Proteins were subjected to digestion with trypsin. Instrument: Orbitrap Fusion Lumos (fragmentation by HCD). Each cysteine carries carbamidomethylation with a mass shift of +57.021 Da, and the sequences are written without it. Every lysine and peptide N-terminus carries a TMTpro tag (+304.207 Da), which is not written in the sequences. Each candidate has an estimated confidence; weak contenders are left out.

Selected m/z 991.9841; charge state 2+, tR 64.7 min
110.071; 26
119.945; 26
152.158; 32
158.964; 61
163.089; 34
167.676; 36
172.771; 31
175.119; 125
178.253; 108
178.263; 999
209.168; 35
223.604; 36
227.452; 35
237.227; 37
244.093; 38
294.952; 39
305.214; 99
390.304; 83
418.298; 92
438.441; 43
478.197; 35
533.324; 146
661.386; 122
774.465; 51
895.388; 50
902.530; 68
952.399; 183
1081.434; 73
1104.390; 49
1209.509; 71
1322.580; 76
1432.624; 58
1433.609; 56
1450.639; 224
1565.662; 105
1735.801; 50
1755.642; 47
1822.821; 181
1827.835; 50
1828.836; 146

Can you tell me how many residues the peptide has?
The peptide has 13 residues.

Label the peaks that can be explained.
y1 (175.119), y6 (895.388), y7 (952.399), y8 (1081.434), y9 (1209.509), y10 (1322.580), y11 (1450.639), y12 (1565.662), b1 (418.298), b2 (533.324), b3 (661.386), b4 (774.465), b5 (902.530), y11-H2O (1432.624), y11-NH3 (1433.609), a1 (390.304), int(DQ) (244.093), tag ion (305.214)

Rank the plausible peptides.
IDQLQEGCSYYFR
Confidence: high, 99%
Alternatives: none in contention

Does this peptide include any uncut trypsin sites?
Missed sites: 0.